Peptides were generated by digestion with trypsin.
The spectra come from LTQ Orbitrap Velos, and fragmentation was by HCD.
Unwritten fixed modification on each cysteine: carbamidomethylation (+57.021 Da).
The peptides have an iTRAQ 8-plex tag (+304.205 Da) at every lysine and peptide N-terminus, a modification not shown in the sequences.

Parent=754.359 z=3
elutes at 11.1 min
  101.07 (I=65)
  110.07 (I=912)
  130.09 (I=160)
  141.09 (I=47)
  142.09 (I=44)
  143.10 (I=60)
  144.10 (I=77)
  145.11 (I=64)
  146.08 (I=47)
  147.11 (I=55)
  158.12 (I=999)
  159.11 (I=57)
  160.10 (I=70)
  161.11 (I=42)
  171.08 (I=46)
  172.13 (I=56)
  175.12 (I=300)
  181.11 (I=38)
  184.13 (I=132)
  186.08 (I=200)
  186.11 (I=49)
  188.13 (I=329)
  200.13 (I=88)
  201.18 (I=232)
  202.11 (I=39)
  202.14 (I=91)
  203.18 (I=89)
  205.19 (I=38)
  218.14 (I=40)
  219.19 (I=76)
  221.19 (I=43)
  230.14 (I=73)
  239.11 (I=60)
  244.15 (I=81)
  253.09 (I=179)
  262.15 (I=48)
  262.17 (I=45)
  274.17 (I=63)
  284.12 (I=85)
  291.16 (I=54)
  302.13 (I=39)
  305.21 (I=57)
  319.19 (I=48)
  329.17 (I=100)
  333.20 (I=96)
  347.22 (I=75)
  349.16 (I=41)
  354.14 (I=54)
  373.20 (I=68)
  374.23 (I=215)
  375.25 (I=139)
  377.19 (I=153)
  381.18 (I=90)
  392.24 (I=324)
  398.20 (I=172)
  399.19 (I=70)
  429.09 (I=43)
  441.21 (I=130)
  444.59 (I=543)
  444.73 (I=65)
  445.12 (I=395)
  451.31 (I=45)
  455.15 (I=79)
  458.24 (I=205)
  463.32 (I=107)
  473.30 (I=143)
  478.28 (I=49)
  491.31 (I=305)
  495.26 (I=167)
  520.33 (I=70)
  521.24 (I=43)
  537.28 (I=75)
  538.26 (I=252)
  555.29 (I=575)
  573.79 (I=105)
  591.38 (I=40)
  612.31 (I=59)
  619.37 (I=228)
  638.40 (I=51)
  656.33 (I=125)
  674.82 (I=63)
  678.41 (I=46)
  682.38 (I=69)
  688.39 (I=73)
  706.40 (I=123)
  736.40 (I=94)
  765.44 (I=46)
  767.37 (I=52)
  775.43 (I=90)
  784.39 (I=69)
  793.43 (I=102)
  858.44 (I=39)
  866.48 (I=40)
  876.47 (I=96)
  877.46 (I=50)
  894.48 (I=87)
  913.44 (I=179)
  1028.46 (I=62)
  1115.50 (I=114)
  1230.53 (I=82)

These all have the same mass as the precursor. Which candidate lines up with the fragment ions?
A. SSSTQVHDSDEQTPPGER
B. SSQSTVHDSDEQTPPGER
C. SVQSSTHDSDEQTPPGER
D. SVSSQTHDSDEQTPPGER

The answer is SVQSSTHDSDEQTPPGER, option C.

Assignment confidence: very strong
Assigned peaks:
m/z 101.07: Q immonium
m/z 110.07: H immonium
m/z 175.12: y1
m/z 239.11: int TH
m/z 253.09: int HD
m/z 284.12: int PGE
m/z 305.21: tag ion
m/z 354.14: int THD
m/z 381.18: int PPGE
m/z 392.24: b1
m/z 441.21: y4-17
m/z 455.15: int HDSD
m/z 458.24: y4
m/z 463.32: a2
m/z 473.30: b2-18
m/z 491.31: b2
m/z 537.28: y5-18
m/z 538.26: y5-17
m/z 555.29: y5
m/z 573.79: b8^2+
m/z 591.38: a3
m/z 619.37: b3
m/z 656.33: y6
m/z 674.82: b10^2+
m/z 678.41: a4
m/z 688.39: b4-18
m/z 706.40: b4
m/z 765.44: a5
m/z 767.37: y7-17
m/z 775.43: b5-18
m/z 784.39: y7
m/z 793.43: b5
m/z 866.48: a6
m/z 876.47: b6-18
m/z 877.46: b6-17
m/z 894.48: b6
m/z 913.44: y8
m/z 1028.46: y9
m/z 1115.50: y10
m/z 1230.53: y11